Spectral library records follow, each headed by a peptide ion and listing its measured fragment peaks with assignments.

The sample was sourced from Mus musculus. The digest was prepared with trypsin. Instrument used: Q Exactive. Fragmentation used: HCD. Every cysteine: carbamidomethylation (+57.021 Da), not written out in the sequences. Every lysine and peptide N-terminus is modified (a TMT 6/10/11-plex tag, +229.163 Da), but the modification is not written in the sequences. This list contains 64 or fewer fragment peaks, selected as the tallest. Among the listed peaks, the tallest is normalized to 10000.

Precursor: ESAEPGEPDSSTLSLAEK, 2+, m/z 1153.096
114.413 <171>
133.184 <148>
135.915 <179>
155.082 <254> internal PG
176.160 <307>
186.153 <561>
187.071 <257> internal GE
188.160 <1151>
190.953 <149>
213.087 <646> internal PD
230.170 <8647> intact tag
248.181 <305>
282.108 <193> internal PDS-18
284.124 <930> internal EPG
289.404 <161>
300.119 <708> internal PDS
331.218 <1989> a1
351.130 <221>
359.213 <4612> b1
369.245 <155>
376.275 <4854> y1
391.013 <195>
418.250 <1307> a2
428.234 <654> b2-18
446.245 <6030> b2
452.177 <165>
487.272 <635>
487.307 <200> y2-18
489.287 <3152> a3
499.271 <1040> b3-18
505.319 <2778> y2
517.282 <5527> b3
576.355 <2871> y3
618.283 <301>
618.330 <4590> a4
628.317 <189> b4-18
641.473 <200>
645.324 <266>
646.324 <10000> b4
661.007 <183>
689.441 <846> y4
732.713 <173>
732.787 <177>
742.893 <175>
743.373 <321> b5
772.403 <187> a6
776.470 <1780> y5
800.398 <767> b6
830.433 <176> y14(2+)
887.641 <172>
889.556 <665> y6
901.449 <712> a7
924.595 <208>
929.440 <2800> b7
990.600 <347> y7
1141.516 <319> b9
1142.528 <756>
1145.091 <191>
1164.667 <1476> y9
1166.662 <211>
1183.121 <207>
1376.735 <1349> y11
1659.861 <279> y14
1660.851 <1000>
Certainty: 0.99

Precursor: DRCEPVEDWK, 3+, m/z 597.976
102.056 <2653> Imm-E
110.072 <1751>
120.081 <1302>
141.102 <650>
155.118 <1769>
158.118 <1122>
159.092 <1811> Imm-W
169.134 <2088> internal PV-28
173.150 <616>
175.119 <1981>
186.153 <618>
188.160 <1259>
197.129 <1139> internal PV
199.071 <694>
230.170 <10000> intact tag
248.181 <786>
250.176 <1154>
251.153 <2163> b2(2+)
253.119 <633>
267.145 <685>
273.212 <642>
278.150 <1312>
288.203 <3500>
295.141 <1073>
317.171 <2396>
331.168 <1251> b3(2+)
338.182 <1675>
345.197 <2058> b1
359.213 <961>
376.276 <9922> y1
381.692 <7117>
395.690 <3864> b4(2+)
400.887 <3277>
401.271 <694>
405.231 <729>
418.898 <2259>
441.199 <695> internal PVED
444.216 <2513> b5(2+)
474.240 <1870>
479.753 <2611>
484.273 <747> b2-17
493.751 <887> b6(2+)
516.371 <1075>
544.775 <621>
553.295 <641>
558.271 <1194> b7(2+)
562.356 <9599> y2
599.771 <743>
615.785 <4905> b8(2+)
644.302 <1232> b3-17
677.381 <1776> y3
694.291 <876>
721.444 <925>
741.399 <699>
742.402 <716>
745.349 <851>
773.345 <3463> b4-17
790.370 <887> b4
806.425 <1721> y4
813.447 <3747>
817.895 <1014>
818.396 <1226>
1002.545 <1501> y6
1230.564 <873> b8
Certainty: 0.99

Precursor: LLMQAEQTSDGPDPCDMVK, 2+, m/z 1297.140
108.241 <133>
108.830 <131>
112.298 <128>
131.796 <127>
138.861 <150>
155.081 <167> internal GP
173.150 <229>
175.119 <200>
175.156 <174>
176.160 <315>
186.153 <267>
188.160 <632>
230.170 <10000> intact tag
248.181 <282>
255.174 <132>
314.255 <187>
315.259 <2399> a1
327.435 <150>
329.146 <164> internal QAE
342.270 <190>
343.254 <5322> b1
343.275 <273>
359.249 <168> y1-17
373.118 <1415> internal DPC
376.276 <5332> y1
428.343 <309> a2
456.338 <5376> b2
474.266 <169>
475.344 <1401> y2
549.320 <162>
559.386 <480> a3
574.096 <163>
587.379 <2747> b3
604.407 <776>
606.384 <3706> y3
651.375 <161>
687.439 <581> a4
714.430 <174>
715.437 <2583> b4
721.415 <558> y4
755.388 <179>
758.482 <175> a5
786.476 <1500> b5
888.486 <173>
915.520 <1313> b6
932.545 <532>
959.795 <146>
978.495 <5103> y6
1016.579 <164>
1043.576 <1339> b7
1117.627 <216>
1247.597 <655> y9
1346.677 <729> b10
1347.689 <738> b10 isotope
1348.674 <239>
1399.952 <198>
1617.792 <247>
Certainty: 0.99

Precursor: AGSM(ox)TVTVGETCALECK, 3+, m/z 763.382
102.055 <652> Imm-E
110.072 <1256>
119.082 <688>
133.043 <1204> Imm-C(cam)
157.134 <800>
171.077 <717>
173.129 <1893> internal TV-28
183.113 <678> internal TV-18
187.071 <1993> internal GE
201.123 <1921> internal TV
204.080 <789> internal CA-28
213.087 <1351>
230.170 <7827> intact tag
232.075 <875> internal CA
242.113 <1179>
258.144 <647> internal TVG
262.085 <854> internal TC
270.108 <1018> internal GET-18
284.160 <972>
287.646 <902>
288.119 <840> internal GET
324.173 <898> y3-18(2+)
333.122 <747> internal TCA
338.170 <1736>
343.255 <842>
345.158 <895> internal CAL
347.175 <1127>
373.707 <1926>
376.276 <8032> y1
387.704 <1125>
415.234 <629>
427.250 <690> b3-18
429.223 <3174>
433.297 <837>
438.228 <4238>
445.261 <2069> b3
447.234 <2539>
473.765 <1191>
487.763 <1818>
525.280 <1149>
528.299 <847> b4-64
536.306 <10000> y2
592.296 <2366> b4
609.809 <1732>
610.311 <2030>
618.816 <1215>
629.345 <1528> b5-64
647.337 <1742> y3-18
665.349 <6816> y3
675.333 <1545> b5-18
693.343 <3381> b5
728.413 <803> b6-64
740.926 <653>
778.433 <2773> y4
792.412 <2532> b6
811.451 <963>
829.462 <1028> b7-64
849.474 <1504> y5
875.449 <2830> b7-18
879.460 <632>
893.460 <2247> b7
974.518 <730> b8-18
992.531 <1142> b8
1009.498 <683> y6
Certainty: 0.99

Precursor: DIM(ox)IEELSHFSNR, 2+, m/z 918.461
104.250 <381>
110.072 <4163> Imm-H
112.332 <312>
120.081 <589> Imm-F
136.076 <450>
158.092 <373> y1-17
173.150 <570>
174.055 <415>
175.119 <2277> y1
175.156 <569>
186.153 <684>
188.160 <758>
188.749 <345>
225.098 <413>
230.170 <10000> intact tag
245.094 <349>
251.283 <357>
273.212 <2773>
286.846 <391>
288.202 <446>
317.202 <859> a1
345.197 <9297> b1
372.167 <406> internal SHF
376.275 <2474>
430.287 <4014> a2
458.281 <1981> b2
523.262 <1251> y4
541.318 <4001> b3-64
600.389 <816>
607.323 <398>
653.383 <536>
654.403 <1272> b4-64
660.321 <544> y5
747.350 <712> y6
783.443 <1835> b5-64
860.438 <1488> y7
877.952 <812>
886.462 <7007> precursor-64(2+)
886.962 <8789> precursor-64(2+) isotope
912.487 <2898> b6-64
976.482 <439> b6
989.478 <597> y8
1043.489 <526>
1094.596 <536>
1112.606 <714> b8-64
1118.522 <1517> y9
1144.646 <523>
1194.919 <474>
1231.611 <478> y10
1232.605 <526> y10 isotope
1314.638 <429> y11-64
1315.635 <618> y11-64 isotope
1397.719 <505>
1427.723 <1576> y12-64
1537.818 <461>
1615.802 <724>
1617.769 <446>
1618.791 <565>
1649.952 <515>
Certainty: 0.99